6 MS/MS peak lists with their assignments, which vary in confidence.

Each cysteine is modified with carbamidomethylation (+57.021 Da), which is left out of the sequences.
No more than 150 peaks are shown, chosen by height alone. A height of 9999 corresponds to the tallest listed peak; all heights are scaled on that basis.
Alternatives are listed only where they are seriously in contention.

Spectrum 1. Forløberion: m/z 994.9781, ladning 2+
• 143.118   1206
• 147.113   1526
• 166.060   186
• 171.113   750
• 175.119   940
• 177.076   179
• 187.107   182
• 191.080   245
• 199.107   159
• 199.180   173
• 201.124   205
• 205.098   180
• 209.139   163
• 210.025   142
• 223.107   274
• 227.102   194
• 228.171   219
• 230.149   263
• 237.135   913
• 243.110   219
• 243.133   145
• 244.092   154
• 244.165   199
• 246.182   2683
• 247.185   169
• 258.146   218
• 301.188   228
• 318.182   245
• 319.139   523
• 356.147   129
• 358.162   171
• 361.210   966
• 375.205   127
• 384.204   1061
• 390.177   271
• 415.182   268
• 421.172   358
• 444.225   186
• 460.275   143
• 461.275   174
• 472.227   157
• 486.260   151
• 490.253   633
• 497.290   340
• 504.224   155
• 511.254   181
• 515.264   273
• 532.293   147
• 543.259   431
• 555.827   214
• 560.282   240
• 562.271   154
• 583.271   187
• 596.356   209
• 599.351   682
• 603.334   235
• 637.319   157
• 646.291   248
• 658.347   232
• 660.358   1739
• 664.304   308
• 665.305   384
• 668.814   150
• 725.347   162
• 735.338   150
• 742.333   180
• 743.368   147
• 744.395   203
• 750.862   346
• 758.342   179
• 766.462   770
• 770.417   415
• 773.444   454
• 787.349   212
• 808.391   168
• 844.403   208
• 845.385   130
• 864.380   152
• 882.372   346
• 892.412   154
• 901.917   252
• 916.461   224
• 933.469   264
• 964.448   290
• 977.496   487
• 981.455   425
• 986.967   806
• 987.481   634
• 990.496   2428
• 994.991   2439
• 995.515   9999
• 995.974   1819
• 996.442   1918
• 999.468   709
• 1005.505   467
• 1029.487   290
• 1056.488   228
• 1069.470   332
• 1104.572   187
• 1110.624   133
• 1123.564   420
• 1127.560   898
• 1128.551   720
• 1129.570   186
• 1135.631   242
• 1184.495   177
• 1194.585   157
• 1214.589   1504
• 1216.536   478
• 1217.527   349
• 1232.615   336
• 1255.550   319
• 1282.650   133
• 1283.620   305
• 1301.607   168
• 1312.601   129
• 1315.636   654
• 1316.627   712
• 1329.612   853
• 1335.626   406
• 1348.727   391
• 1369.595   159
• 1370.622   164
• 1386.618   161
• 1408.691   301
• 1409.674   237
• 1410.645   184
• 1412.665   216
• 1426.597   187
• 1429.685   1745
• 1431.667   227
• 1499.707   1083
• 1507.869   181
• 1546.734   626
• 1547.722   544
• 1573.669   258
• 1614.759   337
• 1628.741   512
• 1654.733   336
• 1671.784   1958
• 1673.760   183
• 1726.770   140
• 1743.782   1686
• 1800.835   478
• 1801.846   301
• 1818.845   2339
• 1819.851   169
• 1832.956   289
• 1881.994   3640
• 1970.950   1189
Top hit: GIFGNANTSHGCIGLEDVK
Confidence: near certain
Not ruled out: -
Mass error: -0.3 ppm
Share of listed intensity explained: 42%
Protein: L,D-transpeptidase LppS (lppS5, A0ABY3YZW5)
Observed mass: 1987.942 Da
Identified fragments:
246.182	y2+
990.496	y9+
1818.845	y17+
1671.784	y16+
1429.685	y13+
660.358	y6+
1743.782	b17+
147.113	y1+
1214.589	y11+
143.118	a2+
1499.707	b15+
361.210	y3+
1127.560	y10+
1329.612	b13+
171.113	b2+
999.468	b10+
1315.636	y12+
490.253	y4+
319.139	FGN internal
1628.741	b16+
1800.835	y17-H2O+
773.444	y7+
543.259	b6-NH3+
981.455	b10-H2O+
665.305	b13++
750.862	y14++
1614.759	y15+
1801.846	y17-H2O+ M+1
390.177	FGNA internal
415.182	GLED internal
933.469	y8+
318.182	b3+
560.282	b6+
603.334	y5+
1056.488	b11+
243.110	GNA internal
228.171	y2-H2O+
1412.665	y13-NH3+
844.403	b9-H2O+
205.098	FG internal
758.342	b8-NH3+
358.162	LED internal
247.185	y2+ M+1
1819.851	y17+ M+1
1301.607	a13+
1386.618	b14+
1369.595	b14-NH3+
532.293	a6+
243.133	LE internal
1726.770	b17-NH3+
845.385	b9-NH3+
375.205	b4+

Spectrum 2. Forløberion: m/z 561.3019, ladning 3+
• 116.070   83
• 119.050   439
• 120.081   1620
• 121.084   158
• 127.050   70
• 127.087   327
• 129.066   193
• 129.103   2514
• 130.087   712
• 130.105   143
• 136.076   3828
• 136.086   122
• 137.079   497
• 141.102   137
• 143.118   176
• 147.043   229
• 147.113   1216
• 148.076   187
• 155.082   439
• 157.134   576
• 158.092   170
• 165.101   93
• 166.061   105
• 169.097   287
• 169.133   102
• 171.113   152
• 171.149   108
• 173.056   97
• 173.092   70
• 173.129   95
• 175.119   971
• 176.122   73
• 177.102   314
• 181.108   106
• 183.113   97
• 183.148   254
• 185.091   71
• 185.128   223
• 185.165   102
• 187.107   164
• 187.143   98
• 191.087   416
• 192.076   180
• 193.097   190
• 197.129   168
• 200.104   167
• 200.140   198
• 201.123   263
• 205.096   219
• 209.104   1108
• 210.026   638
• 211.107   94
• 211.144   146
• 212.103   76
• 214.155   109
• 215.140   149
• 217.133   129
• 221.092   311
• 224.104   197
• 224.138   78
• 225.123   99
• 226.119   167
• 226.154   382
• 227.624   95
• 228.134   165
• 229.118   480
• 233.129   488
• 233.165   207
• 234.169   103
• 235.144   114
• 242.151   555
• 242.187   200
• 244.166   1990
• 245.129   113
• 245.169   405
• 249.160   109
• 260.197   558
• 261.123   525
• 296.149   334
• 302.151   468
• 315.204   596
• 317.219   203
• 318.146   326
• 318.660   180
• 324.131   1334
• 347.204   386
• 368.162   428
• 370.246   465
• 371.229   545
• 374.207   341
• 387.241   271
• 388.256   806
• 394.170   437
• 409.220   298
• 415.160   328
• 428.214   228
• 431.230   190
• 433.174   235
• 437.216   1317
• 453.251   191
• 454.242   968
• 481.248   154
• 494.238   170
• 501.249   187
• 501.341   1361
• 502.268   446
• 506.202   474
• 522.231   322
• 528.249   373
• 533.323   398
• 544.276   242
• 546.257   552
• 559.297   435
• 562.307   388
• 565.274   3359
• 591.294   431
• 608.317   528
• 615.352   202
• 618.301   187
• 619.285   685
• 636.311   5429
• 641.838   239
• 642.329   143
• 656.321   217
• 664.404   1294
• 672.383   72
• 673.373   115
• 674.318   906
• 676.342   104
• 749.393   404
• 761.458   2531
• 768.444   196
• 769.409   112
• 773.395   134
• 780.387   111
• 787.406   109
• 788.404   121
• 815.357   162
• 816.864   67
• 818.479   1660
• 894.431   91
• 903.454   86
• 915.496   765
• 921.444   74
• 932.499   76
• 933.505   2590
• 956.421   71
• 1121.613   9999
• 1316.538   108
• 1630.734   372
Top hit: AHDLQAIDGPYLQIK
Confidence: near certain
Not ruled out: -
Mass error: +0.2 ppm
Share of listed intensity explained: 54%
Protein: Malyl-CoA lyase (mcl1, A0ABY3Z085)
Observed mass: 1680.884 Da
Identified fragments:
636.311	b6+
136.076	imm(Y)
565.274	b5+
933.505	y8+
761.458	y6+
129.103	y1-H2O+
818.479	y7+
501.341	y4+
324.131	b3+
437.216	b4+
664.404	y5+
147.113	y1+
209.104	b2+
388.256	y3+
915.496	y8-H2O+
130.087	y1-NH3+
619.285	b6-NH3+
157.134	AI-CO internal
260.197	y2+
242.151	LQ internal
371.229	y3-NH3+
608.317	a6+
261.123	PY internal
137.079	imm(Y) M+1
233.129	PY-CO internal
229.118	DL internal
370.246	y3-H2O+
502.268	PYLQ internal
155.082	GP internal
749.393	b7+
374.207	PYL internal
127.087	GP-CO internal
318.146	GPY internal
409.220	a4+
201.123	DL-CO internal
433.174	DGPY internal
428.214	DLQA internal
185.128	AI internal
615.352	PYLQI internal
242.187	y2-H2O+
431.230	GPYL internal
618.301	b6-H2O+
318.660	b6++
494.238	HDLQ internal
200.104	QA internal
130.105	y1-H2O+ M+1
214.155	LQ-CO internal
181.108	a2+
173.056	DG internal
921.444	b9+

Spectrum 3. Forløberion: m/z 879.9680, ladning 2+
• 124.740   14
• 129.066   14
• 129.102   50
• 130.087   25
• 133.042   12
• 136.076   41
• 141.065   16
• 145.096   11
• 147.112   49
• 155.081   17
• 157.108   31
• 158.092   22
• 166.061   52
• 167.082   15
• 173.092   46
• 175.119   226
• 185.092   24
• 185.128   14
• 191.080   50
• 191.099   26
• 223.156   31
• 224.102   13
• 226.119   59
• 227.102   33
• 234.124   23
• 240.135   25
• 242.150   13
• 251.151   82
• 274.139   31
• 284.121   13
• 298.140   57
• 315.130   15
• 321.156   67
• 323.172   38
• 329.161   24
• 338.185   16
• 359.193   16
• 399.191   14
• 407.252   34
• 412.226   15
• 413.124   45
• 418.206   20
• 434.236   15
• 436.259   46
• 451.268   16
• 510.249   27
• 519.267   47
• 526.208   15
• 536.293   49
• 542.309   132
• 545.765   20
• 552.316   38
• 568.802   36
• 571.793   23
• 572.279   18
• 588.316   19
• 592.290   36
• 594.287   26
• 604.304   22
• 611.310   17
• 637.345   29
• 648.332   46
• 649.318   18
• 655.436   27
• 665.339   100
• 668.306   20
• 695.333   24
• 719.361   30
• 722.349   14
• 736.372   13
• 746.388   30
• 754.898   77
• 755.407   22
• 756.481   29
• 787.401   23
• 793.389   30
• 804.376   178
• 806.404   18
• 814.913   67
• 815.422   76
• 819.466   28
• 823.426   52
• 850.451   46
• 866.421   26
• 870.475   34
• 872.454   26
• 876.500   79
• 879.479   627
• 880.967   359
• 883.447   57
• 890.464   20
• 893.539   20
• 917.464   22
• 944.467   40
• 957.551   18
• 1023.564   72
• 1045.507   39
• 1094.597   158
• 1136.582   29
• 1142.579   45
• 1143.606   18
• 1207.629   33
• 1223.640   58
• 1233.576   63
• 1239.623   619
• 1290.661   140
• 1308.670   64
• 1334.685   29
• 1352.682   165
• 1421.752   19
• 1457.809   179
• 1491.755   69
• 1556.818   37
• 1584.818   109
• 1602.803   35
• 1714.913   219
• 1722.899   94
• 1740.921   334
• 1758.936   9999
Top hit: IHREEAFGPVATLYR
Confidence: toss-up
Not ruled out: -
Observed mass: 1757.921 Da
Identified fragments:
1758.936	precursor+
175.119	y1+
1352.682	y12+
1094.597	y10+
1290.661	b12-H2O+
1584.818	b14+
665.339	b5+
251.151	b2+
876.500	y8+
754.898	y13++
1023.564	y9+
1491.755	y13-NH3+
814.913	y14-NH3++
321.156	y2-NH3+
1308.670	b12+
1223.640	y11+
883.447	b7+
823.426	y14++
536.293	b4+
519.267	b9++
136.076	imm(Y)
552.316	y4+
1556.818	a14+
568.802	b10++
407.252	b3+
1207.629	b11+
157.108	y1-H2O+
223.156	a2+
746.388	y13-NH3++
719.361	b6-NH3+
1136.582	b10+
637.345	a5+
1334.685	y12-H2O+
819.466	y7+
510.249	b9-H2O++
866.421	b7-NH3+
604.304	b11++
158.092	y1-NH3+
1421.752	b13+
338.185	y2+
451.268	y3+
434.236	y3-NH3+
736.372	b6+

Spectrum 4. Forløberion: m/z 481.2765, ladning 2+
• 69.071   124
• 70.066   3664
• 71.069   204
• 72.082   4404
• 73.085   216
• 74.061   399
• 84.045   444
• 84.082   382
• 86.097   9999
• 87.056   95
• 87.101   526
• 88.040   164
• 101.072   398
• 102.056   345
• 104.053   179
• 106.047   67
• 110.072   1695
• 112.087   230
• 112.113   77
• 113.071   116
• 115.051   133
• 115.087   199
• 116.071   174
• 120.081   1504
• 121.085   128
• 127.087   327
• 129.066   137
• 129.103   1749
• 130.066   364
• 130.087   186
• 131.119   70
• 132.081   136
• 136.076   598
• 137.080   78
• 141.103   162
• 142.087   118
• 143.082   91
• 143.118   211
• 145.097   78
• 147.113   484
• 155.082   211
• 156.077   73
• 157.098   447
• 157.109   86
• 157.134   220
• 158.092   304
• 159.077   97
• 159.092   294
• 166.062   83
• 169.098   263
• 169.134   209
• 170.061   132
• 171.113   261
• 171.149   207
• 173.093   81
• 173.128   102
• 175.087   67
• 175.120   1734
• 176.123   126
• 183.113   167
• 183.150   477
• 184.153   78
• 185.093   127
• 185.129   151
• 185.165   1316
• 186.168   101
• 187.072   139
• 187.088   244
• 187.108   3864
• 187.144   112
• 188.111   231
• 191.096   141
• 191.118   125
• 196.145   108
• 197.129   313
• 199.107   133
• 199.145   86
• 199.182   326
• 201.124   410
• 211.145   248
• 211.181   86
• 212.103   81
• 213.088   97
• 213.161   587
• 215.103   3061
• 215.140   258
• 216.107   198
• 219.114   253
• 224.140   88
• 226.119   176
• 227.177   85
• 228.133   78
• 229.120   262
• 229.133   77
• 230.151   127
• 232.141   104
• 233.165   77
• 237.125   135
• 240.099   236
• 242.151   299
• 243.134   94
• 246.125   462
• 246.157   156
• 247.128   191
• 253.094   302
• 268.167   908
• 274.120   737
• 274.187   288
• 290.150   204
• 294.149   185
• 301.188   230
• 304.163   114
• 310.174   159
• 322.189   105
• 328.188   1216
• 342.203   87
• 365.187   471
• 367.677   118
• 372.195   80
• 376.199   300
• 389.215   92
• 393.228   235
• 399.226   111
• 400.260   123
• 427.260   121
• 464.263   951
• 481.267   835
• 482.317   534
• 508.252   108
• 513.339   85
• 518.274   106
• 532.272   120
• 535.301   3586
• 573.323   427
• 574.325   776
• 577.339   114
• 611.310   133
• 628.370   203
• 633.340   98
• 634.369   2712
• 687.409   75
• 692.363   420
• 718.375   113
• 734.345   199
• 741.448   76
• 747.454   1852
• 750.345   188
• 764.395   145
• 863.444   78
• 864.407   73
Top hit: DVLVAAFAR
Confidence: near certain
Not ruled out: -
Mass error: -0.9 ppm
Share of listed intensity explained: 58%
Protein: Phosphomannomutase (SRIMR7_14780, A0ABY3Z1I0)
Observed mass: 960.538 Da
Identified fragments:
86.097	imm(L/I)
72.082	imm(V)
187.108	a2+
535.301	y5+
215.103	b2+
634.369	y6+
747.454	y7+
175.120	y1+
120.081	imm(F)
185.165	VL-CO internal
328.188	b3+
464.263	y4+
213.161	VL internal
87.101	imm(L/I) M+1
158.092	y1-NH3+
376.199	y3-NH3+
242.151	VAA internal
171.113	VA internal
219.114	AF internal
393.228	y3+
188.111	a2+ M+1
112.087	imm(R-NH3)
73.085	imm(V) M+1
143.118	VA-CO internal
290.150	AAF internal
115.087	AA-CO internal
216.107	b2+ M+1
88.040	a1+
310.174	b3-H2O+
246.157	y2+
121.085	imm(F) M+1
176.123	y1+ M+1
191.118	AF-CO internal
427.260	b4+
518.274	y5-NH3+
186.168	VL-CO internal M+1
143.082	AA internal
157.109	y1-H2O+
229.133	y2-NH3+

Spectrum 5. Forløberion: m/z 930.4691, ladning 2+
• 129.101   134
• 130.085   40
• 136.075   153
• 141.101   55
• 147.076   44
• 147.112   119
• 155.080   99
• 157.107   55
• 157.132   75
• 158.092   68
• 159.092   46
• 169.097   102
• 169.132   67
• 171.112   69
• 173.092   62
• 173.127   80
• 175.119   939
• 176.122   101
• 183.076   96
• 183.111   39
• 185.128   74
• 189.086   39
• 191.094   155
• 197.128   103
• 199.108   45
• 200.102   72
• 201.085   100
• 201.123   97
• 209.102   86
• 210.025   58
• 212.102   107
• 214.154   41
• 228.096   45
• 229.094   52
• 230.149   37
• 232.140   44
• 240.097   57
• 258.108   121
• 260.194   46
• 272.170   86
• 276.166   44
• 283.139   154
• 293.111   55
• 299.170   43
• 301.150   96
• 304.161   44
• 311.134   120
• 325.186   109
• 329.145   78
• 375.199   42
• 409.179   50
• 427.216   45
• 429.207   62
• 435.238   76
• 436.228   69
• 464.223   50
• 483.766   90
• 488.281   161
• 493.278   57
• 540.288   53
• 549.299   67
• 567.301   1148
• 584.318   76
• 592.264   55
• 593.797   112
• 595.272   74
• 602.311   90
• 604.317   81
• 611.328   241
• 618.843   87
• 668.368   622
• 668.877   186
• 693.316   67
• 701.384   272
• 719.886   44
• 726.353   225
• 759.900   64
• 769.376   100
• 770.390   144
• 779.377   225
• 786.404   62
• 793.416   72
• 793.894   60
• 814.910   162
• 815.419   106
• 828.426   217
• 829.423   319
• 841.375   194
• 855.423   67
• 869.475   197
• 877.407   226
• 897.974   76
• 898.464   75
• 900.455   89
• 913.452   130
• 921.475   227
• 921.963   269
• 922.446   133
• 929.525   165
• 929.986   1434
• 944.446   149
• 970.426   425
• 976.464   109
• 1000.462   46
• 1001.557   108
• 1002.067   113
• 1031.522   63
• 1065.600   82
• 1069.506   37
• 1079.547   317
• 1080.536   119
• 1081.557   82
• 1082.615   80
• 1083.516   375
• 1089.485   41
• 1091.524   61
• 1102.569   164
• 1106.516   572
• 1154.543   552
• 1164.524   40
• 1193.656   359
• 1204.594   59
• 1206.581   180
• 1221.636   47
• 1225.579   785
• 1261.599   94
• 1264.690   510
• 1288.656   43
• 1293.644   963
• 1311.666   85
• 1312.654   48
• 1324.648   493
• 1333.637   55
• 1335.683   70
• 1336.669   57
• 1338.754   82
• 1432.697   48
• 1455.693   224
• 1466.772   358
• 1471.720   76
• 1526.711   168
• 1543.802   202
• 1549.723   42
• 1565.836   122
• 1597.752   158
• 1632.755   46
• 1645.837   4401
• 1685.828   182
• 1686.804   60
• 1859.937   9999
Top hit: VDGPWWALRPDSPAHR
Confidence: very likely
Not ruled out: -
Mass error: +0.5 ppm
Share of listed intensity explained: 52%
Protein: Oxidative stress defense protein (SRIMR7_31100, A0ABY3Z9N4)
Observed mass: 1858.924 Da
Identified fragments:
1859.937	precursor+
1645.837	y14+
567.301	y5+
1293.644	b11+
175.119	y1+
921.963	precursor-NH3++
921.475	precursor-H2O++
779.377	y7+
1685.828	b15+
1102.569	y10-NH3+
814.910	y14-NH3++
815.419	y14-NH3++ M+1
176.122	y1+ M+1
1081.557	b9+
158.092	y1-NH3+
786.404	y13-NH3++
157.107	y1-H2O+
159.092	imm(W)
1288.656	y11-NH3+

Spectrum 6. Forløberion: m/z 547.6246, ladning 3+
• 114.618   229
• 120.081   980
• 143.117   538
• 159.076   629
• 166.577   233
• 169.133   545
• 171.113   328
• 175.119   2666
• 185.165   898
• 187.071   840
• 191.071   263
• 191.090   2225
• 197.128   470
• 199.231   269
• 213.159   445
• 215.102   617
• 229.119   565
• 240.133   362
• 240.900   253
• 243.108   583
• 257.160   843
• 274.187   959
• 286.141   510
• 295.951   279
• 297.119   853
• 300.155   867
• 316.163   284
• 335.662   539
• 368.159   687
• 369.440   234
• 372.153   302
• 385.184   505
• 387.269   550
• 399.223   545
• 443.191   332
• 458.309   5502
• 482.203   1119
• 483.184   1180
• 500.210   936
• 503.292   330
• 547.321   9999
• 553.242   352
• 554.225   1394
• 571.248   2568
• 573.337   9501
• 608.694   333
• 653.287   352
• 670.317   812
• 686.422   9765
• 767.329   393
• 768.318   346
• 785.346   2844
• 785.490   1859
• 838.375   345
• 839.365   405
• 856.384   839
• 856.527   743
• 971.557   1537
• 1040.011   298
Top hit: QNAADAVDAVLDAIVR
Confidence: near certain
Not ruled out: -
Mass error: -0.6 ppm
Share of listed intensity explained: 75%
Protein: DNA-binding protein (SRIMR7_11350, A0ABY3YXR5)
Observed mass: 1639.852 Da
Identified fragments:
686.422	y6+
573.337	y5+
458.309	y4+
785.346	b8+
175.119	y1+
571.248	b6+
785.490	y7+
971.557	y9+
554.225	b6-NH3+
483.184	b5-NH3+
482.203	b5-H2O+
274.187	y2+
500.210	b5+
185.165	VL-CO internal
300.155	LDA internal
297.119	b3-NH3+
257.160	y2-NH3+
187.071	AD internal
856.384	b9+
670.317	b7+
856.527	y8+
368.159	b4-NH3+
159.076	AD-CO internal
215.102	VD internal
243.108	b2+
229.119	LD internal
387.269	y3+
399.223	DAVL internal
143.117	AV-CO internal
286.141	DAV internal
385.184	b4+
213.159	VL internal
767.329	b8-H2O+
653.287	b7-NH3+
553.242	b6-H2O+
768.318	b8-NH3+
838.375	b9-H2O+
171.113	AV internal
372.153	NAAD internal

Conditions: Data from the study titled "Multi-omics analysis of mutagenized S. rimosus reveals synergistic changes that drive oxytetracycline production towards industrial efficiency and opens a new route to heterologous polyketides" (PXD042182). This sample is of Streptomyces rimosus subsp. rimosus origin. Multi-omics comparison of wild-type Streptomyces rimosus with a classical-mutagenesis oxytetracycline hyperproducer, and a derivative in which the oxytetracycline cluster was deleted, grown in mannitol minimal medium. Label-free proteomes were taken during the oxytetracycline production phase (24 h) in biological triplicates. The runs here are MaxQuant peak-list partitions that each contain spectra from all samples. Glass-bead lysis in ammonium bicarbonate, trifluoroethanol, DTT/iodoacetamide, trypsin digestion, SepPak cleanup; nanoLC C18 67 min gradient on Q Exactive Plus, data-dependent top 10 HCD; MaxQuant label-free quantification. The protease used was trypsin. The peak lists were processed by MaxQuant, which moves fragments of known charge to their 1+ m/z.